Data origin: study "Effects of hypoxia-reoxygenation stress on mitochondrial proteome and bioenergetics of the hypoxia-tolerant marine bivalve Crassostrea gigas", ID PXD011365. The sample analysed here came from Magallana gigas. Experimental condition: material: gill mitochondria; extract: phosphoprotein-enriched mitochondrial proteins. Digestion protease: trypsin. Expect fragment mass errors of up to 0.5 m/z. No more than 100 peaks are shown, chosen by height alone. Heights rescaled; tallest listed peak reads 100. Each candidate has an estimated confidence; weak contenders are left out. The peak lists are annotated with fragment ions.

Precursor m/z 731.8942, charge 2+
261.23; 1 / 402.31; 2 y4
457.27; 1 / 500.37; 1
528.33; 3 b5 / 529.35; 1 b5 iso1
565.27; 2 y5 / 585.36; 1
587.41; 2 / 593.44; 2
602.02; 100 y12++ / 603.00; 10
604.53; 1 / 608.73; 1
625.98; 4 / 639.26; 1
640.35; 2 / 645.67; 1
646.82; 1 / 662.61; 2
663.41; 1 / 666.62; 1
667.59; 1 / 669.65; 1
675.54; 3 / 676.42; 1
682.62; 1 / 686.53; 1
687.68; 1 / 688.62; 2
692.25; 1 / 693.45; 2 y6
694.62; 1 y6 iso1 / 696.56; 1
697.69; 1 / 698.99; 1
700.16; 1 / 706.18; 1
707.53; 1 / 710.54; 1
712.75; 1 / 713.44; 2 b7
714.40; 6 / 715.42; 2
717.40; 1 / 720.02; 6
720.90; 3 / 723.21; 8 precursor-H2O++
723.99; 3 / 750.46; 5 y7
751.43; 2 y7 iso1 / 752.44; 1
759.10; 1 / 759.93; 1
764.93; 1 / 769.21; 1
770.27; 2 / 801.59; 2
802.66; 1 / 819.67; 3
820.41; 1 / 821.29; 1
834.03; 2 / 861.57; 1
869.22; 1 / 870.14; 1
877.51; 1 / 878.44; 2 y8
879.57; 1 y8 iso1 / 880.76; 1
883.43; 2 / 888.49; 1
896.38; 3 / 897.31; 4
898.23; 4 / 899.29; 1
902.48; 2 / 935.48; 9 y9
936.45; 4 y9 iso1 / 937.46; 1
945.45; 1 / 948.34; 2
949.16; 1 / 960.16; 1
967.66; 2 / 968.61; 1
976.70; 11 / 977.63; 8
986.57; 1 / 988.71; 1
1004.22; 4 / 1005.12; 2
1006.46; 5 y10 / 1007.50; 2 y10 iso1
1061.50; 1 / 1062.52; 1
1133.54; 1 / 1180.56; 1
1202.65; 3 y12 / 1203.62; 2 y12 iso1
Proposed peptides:
- LFPVAGQGQYGGIR | firm
Modifications: none
Mass error: +0.7 ppm
Bonds covered: 8 of 13
Neutral mass: 1461.774 Da
Residues the ladder does not order: L1-F2, P3-V4, G11-R14